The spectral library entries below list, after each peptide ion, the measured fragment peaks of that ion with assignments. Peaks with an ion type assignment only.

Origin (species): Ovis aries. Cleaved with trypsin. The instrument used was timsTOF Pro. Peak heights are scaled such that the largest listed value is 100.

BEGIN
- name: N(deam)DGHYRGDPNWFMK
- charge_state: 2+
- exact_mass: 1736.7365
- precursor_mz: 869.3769
mass/charge         int       label
    278.150          12          y2
    397.147          22          a4
    398.185          20 PNW internal
    425.139          14          b4
    425.219          17          y3
    564.235           6      b10^2+
    588.194           6          b5
    657.271          60      b11^2+
    730.814          52      b12^2+
    754.351          41      y12^2+
    811.865          51      y13^2+
    822.398         100          y6
    860.367           5 precursor-H2O^2+
    860.868          27 precursor-NH3^2+
    861.373          36 precursor-NH3^2+ isotope
    899.338           9      b8-NH3
    916.359          95          b8
   1127.463          19         b10
   1296.481          14     b11-NH3
   1313.515          13         b11
   1460.598          13         b12
END
Confidence: very strong, 99%

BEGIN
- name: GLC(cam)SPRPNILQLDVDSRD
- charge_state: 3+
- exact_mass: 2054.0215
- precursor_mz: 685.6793
mass/charge         int       label
    377.181          36          y3
    492.209          29          y4
    498.266           9       b9^2+
    554.804          33      b10^2+
    591.279          46          y5
    618.828          15      b11^2+
    671.325          22          b6
    680.000          18 precursor-NH3^3+
    706.301         100          y6
    810.433          11  y14-H2O^2+
    819.386          79          y7
    819.433           5      y14^2+
    862.957          11      y15^2+
    882.423          14          b8
    930.410          23      y8-NH3
    947.445           4          y8
    995.509          51          b9
   1108.600          13         b10
   1236.654          12         b11
END
Confidence: very strong, 99%